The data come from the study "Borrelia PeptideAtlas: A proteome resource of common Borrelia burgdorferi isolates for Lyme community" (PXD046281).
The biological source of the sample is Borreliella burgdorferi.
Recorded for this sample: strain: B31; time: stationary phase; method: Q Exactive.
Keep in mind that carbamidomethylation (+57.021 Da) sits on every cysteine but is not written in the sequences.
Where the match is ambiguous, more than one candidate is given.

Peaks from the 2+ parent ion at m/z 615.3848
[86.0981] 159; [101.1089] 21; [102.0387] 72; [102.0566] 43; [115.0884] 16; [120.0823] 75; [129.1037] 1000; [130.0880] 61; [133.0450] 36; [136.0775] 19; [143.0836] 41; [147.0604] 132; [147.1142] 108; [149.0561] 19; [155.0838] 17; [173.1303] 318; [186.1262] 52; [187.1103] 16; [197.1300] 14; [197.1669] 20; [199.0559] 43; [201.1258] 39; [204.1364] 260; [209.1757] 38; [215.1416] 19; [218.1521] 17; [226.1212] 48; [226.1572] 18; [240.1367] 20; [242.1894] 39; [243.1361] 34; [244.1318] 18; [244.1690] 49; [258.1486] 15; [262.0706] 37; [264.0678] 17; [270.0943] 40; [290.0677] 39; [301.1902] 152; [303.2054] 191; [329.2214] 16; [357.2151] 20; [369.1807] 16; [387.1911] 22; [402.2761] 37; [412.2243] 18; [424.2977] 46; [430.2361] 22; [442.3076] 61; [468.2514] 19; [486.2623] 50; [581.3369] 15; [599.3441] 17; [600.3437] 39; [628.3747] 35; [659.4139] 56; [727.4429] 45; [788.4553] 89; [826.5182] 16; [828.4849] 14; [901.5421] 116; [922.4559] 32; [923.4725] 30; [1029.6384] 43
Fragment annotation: -
Top hit: no peptide assigned